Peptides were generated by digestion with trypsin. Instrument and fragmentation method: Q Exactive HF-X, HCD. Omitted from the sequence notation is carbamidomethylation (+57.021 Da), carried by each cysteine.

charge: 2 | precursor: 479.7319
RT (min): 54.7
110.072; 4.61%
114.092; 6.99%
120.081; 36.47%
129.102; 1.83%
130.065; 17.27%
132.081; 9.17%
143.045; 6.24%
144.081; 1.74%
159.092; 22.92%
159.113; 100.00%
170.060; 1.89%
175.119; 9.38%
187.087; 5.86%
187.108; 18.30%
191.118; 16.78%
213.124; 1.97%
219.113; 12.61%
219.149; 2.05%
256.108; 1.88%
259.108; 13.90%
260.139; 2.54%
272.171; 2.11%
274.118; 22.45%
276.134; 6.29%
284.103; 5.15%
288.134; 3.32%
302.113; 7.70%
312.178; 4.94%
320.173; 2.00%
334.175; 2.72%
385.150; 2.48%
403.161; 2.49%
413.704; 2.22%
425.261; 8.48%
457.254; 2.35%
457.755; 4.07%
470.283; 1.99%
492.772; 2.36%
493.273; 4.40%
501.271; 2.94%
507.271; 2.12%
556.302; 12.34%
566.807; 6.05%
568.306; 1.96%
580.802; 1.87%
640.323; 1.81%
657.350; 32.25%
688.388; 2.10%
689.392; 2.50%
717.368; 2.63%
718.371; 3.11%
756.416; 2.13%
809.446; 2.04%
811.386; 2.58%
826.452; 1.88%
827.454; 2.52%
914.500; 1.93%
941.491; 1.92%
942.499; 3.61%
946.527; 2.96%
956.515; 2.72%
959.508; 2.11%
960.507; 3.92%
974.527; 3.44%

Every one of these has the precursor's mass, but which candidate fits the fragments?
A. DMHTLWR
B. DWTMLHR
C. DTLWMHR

B, that is, DWTMLHR. b and y ions that find a matching peak: 1 for A, 7 for B and 2 for C.

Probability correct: 0.99
What each peak is: y5 at 657.350, immonium W at 159.092, a2 at 274.118, y4 at 556.302, y1 at 175.119, y3 at 425.261, b2 at 302.113, b2-H2O at 284.103, y2 at 312.178, immonium H at 110.072, b3 at 403.161, b3-H2O at 385.150, y6-NH3++ at 413.704, y5-H2O++ at 320.173, y5-NH3 at 640.323